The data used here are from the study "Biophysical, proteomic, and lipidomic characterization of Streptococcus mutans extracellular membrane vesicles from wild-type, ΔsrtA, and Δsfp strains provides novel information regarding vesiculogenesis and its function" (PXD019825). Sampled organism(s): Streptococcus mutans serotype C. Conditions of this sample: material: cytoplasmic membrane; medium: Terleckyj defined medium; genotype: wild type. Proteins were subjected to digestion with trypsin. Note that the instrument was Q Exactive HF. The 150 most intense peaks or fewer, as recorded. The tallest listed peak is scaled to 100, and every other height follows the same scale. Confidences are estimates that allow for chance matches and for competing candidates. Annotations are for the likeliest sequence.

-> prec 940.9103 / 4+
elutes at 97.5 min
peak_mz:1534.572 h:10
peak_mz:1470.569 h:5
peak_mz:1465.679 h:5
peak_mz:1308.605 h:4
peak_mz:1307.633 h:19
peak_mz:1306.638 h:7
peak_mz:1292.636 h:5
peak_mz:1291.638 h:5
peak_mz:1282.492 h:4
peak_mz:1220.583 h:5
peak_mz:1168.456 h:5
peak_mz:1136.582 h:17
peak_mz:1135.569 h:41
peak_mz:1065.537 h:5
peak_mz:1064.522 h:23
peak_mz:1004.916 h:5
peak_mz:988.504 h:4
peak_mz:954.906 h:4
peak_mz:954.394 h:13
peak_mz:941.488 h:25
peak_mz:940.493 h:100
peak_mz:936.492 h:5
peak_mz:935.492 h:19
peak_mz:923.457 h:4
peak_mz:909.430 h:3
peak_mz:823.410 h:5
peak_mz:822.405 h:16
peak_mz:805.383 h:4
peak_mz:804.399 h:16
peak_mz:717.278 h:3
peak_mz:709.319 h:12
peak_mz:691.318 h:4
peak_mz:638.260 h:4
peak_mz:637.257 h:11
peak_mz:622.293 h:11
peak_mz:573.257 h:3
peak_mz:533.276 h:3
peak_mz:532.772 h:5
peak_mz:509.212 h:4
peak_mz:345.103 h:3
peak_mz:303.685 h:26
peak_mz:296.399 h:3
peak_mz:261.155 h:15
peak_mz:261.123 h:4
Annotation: 261.123 (int(PY)), 261.155 (y2), 345.103 (int(DND)), 509.212 (b5), 532.772 (b10++), 533.276 (b10++ M+1), 573.257 (y5-CH4SO), 622.293 (b6), 637.257 (y5), 638.260 (y5 M+1), 691.318 (b7-H2O), 709.319 (b7), 804.399 (b8-H2O), 805.383 (b8-NH3), 822.405 (b8), 823.410 (b8 M+1), 935.492 (b9), 936.492 (b9 M+1), 954.394 (y16++), 1004.916 (y17++), 1064.522 (b10), 1135.569 (b11), 1136.582 (b11 M+1), 1168.456 (y20-NH3++), 1282.492 (y11), 1534.572 (y13)
Candidates, best first: {"AANDHLSILEAWSDNDTPYLHDDGDNMINM(ox)DNK": 0.80, "AANDHLSILEAWSDNDTPYLHDDGDNM(ox)INMDNK": 0.05}
The fragments leave the site open.
From protein: Glucosyltransferase-I (gtfB, P08987)
Position in protein: 480-512